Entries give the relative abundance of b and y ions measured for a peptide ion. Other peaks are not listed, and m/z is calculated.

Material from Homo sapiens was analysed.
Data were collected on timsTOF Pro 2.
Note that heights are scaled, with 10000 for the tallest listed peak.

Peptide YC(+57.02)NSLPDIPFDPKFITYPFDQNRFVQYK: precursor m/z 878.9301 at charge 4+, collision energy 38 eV
<peaks>
324.101, 10000 = b2
638.260, 7632 = b5
1096.070, 6709 = y17^2
802.896, 6382 = y12^2
1438.226, 6118 = y23^2
525.176, 5659 = b4
1275.644, 5195 = y20^2
983.497, 5063 = y15^2
1227.118, 4407 = y19^2
963.424, 3816 = b8
1322.572, 3816 = b11
909.962, 3420 = y14^2
438.144, 3354 = b3
</peaks>

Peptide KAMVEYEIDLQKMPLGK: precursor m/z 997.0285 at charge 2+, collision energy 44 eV
<peaks>
801.465, 10000 = y7
851.397, 9287 = b7
914.549, 8979 = y8
414.271, 8164 = y4
1142.660, 7246 = y10
430.248, 6123 = b4
673.407, 5410 = y6
</peaks>

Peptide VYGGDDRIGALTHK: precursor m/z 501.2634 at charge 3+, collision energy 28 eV
<peaks>
620.326, 10000 = y12^2
701.857, 8774 = y13^2
505.791, 2563 = y9^2
626.362, 2041 = y6
448.277, 1868 = y8^2
591.815, 1770 = y11^2
263.139, 1260 = b2
569.341, 1194 = y5
563.304, 1031 = y10^2
385.219, 945 = y3
285.174, 771 = y5^2
284.172, 760 = y2
876.421, 749 = b8
739.446, 554 = y7
895.547, 478 = y8
1218.611, 293 = b12
</peaks>

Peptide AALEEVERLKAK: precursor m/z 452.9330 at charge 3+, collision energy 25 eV
<peaks>
643.377, 10000 = y11^2
607.859, 7563 = y10^2
422.274, 4463 = y7^2
486.795, 4177 = y8^2
551.317, 3955 = y9^2
843.541, 3735 = y7
1101.626, 3513 = y9
506.277, 3196 = b9^2
459.329, 2627 = y4
346.245, 2341 = y3
972.584, 2216 = y8
744.473, 1930 = y6
1139.642, 1361 = b10
615.430, 1298 = y5
</peaks>

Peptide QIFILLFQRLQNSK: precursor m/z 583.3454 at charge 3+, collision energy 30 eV
<peaks>
623.867, 10000 = y10^2
753.943, 6455 = y12^2
680.409, 5669 = y11^2
567.325, 3113 = y9^2
757.946, 2844 = b12^2
510.783, 2556 = y8^2
234.145, 2041 = y2
502.302, 1918 = b4
810.485, 1876 = y13^2
801.462, 1732 = b13^2
700.924, 1649 = b11^2
1159.699, 1422 = b9
745.432, 1340 = y6
389.218, 1196 = b3
873.490, 1176 = y7
589.330, 1134 = y5
1020.559, 1134 = y8
1246.727, 845 = y10
</peaks>

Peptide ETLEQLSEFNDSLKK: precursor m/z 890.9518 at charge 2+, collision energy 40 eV
<peaks>
714.367, 10000 = b6
1308.679, 7427 = y11
601.283, 7144 = b5
980.505, 6572 = y8
851.462, 5811 = y7
1067.537, 5811 = y9
704.394, 5049 = y6
</peaks>

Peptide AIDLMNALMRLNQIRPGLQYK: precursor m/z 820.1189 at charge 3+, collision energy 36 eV
<peaks>
413.239, 10000 = b4
1080.101, 9106 = y18^2
865.498, 8618 = y14^2
958.038, 8213 = y16^2
1011.061, 7480 = b18^2
877.482, 6665 = b15^2
544.280, 6099 = b5
300.155, 5933 = b3
1075.090, 5610 = b19^2
1137.614, 4309 = y19^2
1023.559, 3416 = y17^2
1102.637, 3088 = y9
</peaks>

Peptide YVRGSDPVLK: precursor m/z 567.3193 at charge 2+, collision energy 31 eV
<peaks>
678.321, 10000 = b6
456.318, 9819 = y4
987.526, 4819 = b9
563.294, 4602 = b5
260.197, 3369 = y2
874.442, 3262 = b8
775.373, 3044 = b7
359.265, 2428 = y3
419.240, 2246 = b3
871.500, 1232 = y8
715.398, 1051 = y7
</peaks>

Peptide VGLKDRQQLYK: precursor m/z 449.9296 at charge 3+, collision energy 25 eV
<peaks>
624.857, 10000 = y10^2
475.756, 2605 = y7^2
463.264, 2524 = b8^2
551.319, 2443 = y4
950.505, 2345 = y7
539.804, 2117 = y8^2
596.346, 1970 = y9^2
310.176, 1531 = y2
519.806, 1384 = b9^2
513.303, 1157 = b5
925.521, 1108 = b8
835.478, 1026 = y6
1078.600, 994 = y8
1038.605, 896 = b9
797.463, 749 = b7
</peaks>